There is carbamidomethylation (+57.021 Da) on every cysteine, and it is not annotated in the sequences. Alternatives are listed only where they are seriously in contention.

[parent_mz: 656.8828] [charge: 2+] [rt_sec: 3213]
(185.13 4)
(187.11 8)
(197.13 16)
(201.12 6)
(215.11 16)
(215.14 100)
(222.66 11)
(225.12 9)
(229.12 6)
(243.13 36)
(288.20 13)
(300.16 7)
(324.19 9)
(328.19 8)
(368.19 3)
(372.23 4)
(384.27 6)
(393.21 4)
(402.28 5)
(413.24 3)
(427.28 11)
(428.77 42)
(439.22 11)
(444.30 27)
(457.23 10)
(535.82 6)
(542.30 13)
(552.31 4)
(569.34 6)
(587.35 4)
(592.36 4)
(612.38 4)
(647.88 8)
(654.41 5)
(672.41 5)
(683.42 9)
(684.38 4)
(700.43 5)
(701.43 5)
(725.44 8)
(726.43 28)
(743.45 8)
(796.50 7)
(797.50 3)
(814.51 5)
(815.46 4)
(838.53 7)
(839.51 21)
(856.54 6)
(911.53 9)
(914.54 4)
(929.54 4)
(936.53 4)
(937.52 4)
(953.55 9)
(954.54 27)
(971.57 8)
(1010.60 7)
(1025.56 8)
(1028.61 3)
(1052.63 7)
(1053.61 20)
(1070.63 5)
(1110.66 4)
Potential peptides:
- EIVDLALDRIR: firm, 99%
PTMs: none | Formula: C57H101N17O18 | Monoisotopic mass: 1311.7510 Da | Error: -0.0 ppm | Explained intensity: 76% | Bonds covered: 8 of 10 | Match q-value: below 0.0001 | Precursor neutral mass: 1311.751 Da
What each peak is:
215.14  a2
428.77  y7 2+
243.13  b2
726.43  y6-NH3
444.30  y3
954.54  y8-NH3
839.51  y7-NH3
1053.61  y9-NH3
288.20  y2
542.30  y4-NH3
427.28  y3-NH3
439.22  b4-H2O
457.23  b4
953.55  y8-H2O
324.19  b3-H2O
225.12  b2-H2O
328.19  int IVD
647.88  precursor-H2O 2+
725.44  y6-H2O
743.45  y6
1025.56  b9
971.57  y8
838.53  y7-H2O
300.16  int DLA
1052.63  y9-H2O
201.12  int DL-CO
229.12  int DL
856.54  y7
535.82  y9 2+
654.41  y5-H2O
1070.63  y9
672.41  y5
185.13  int LA
372.23  y6 2+
592.36  y10 2+
552.31  b5-H2O
413.24  int DLAL

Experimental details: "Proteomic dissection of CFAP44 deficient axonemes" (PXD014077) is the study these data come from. Taxon: Leishmania mexicana MHOM/GT/2001/U1103. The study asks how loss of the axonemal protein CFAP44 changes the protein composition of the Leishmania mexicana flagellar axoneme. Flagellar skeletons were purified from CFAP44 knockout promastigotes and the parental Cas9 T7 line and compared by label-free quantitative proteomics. Conditions of this sample: strain: MHOM/GT/2001/U1103 Cas9 T7; material: flagellar skeletons (axonemes) of promastigotes; genotype: parental (Cas9 T7); extract: detergent- and salt-insoluble flagellar skeleton fraction. Digest: trypsin. Data were collected with HCD fragmentation on Q Exactive.